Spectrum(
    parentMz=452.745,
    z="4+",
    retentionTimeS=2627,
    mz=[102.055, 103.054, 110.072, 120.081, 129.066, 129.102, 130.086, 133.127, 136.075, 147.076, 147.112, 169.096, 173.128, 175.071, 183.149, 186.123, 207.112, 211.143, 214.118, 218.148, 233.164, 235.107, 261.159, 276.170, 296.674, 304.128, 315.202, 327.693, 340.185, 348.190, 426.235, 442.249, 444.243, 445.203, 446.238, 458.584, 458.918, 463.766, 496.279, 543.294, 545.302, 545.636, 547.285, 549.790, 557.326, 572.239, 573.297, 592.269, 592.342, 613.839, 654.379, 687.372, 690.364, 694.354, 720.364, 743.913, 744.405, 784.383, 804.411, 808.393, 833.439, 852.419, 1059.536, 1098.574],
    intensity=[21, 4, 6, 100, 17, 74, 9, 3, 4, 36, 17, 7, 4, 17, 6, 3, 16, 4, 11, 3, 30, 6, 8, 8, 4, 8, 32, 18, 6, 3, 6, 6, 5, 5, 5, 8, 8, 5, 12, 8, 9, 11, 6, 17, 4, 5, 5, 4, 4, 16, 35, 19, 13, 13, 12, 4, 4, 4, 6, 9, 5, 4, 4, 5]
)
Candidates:
1. SSFLFKGDGSKPLEPAK (confidence 0.99)
Mods: none
Calculated mass: 1806.9516 Da
Bond coverage: 12 of 16
Source protein: E3 ubiquitin-protein ligase MYCBP2 (MYCBP2, O75592)
Position in protein: 3004-3020
Organism: Homo sapiens
Measured neutral mass: 1806.951 Da
Fragment annotation: 102.055 -> immonium E | 120.081 -> immonium F | 129.102 -> y1-18 | 130.086 -> y1-17 | 147.076 -> a2 | 147.112 -> y1 | 169.096 -> internal-PA | 175.071 -> b2 | 183.149 -> internal-PL-28 | 186.123 -> internal-KG | 207.112 -> internal-SF-28 | 211.143 -> internal-PL | 218.148 -> y2 | 233.164 -> internal-FL-28 | 235.107 -> internal-SF | 261.159 -> internal-FL | 276.170 -> internal-FK | 304.128 -> b3-18 | 315.202 -> y3 | 327.693 -> y6^2+ | 340.185 -> internal-PLE | 348.190 -> internal-SFL | 426.235 -> y4-18 | 444.243 -> y4 | 458.584 -> y13^3+ | 458.918 -> y13^3+ isotope | 463.766 -> y9^2+ | 496.279 -> y14^3+ | 545.302 -> y15^3+ | 545.636 -> y15^3+ isotope | 549.790 -> y11^2+ | 557.326 -> y5 | 613.839 -> y12^2+ | 654.379 -> y6 | 687.372 -> y13^2+ | 743.913 -> y14^2+ | 1098.574 -> y11

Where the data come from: This sample is of Homo sapiens origin. Sample conditions: extract: whole proteome; method: triplex SILAC (light/medium/heavy), basic reversed-phase fractionation, Q Exactive; silac mix: light lenalidomide 1 uM, medium lenalidomide 10 uM, heavy DMSO; fraction: 10. Proteolytic enzyme: trypsin. Fragmentation technique: HCD.